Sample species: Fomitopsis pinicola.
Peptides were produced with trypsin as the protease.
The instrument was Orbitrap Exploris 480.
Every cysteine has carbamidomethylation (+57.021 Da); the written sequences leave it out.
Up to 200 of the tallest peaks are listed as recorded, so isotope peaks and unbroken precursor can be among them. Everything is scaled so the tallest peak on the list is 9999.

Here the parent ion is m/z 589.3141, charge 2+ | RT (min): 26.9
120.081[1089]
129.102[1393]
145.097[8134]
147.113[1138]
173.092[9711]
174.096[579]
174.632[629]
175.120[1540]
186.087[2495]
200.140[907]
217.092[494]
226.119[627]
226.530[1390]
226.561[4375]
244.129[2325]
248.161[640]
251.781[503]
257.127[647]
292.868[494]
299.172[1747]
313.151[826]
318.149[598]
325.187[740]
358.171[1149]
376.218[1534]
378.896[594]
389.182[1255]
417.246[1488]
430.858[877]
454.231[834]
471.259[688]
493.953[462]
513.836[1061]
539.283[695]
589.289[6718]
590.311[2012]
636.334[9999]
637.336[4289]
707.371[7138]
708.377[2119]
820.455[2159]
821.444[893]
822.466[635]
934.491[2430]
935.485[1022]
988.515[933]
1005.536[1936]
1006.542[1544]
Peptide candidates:
1) TAANLAPYGATK, probability 99%
Modifications: none
Molecular formula: C52H84N14O17
Precursor mass error: -0.2 ppm
Explained intensity: 70%
Bonds covered: 9 of 11
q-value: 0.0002
Stretches of unproven order: T1-A2, G9-A10
Fragment ions: 129.102 y(1)-H2O, 145.097 a(2), 147.113 y(1), 173.092 b(2), 174.096 b(2) iso1, 186.087 int(AN), 226.119 b(3)-H2O, 244.129 b(3), 248.161 y(2), 257.127 int(AAN), 299.172 int(ANL), 358.171 b(4), 376.218 y(4), 389.182 int(APYG), 454.231 b(5)-NH3, 471.259 b(5), 539.283 y(5), 636.334 y(6), 637.336 y(6) iso1, 707.371 y(7), 708.377 y(7) iso1, 820.455 y(8), 934.491 y(9), 988.515 y(10)-NH3, 1005.536 y(10), 1006.542 y(10) iso1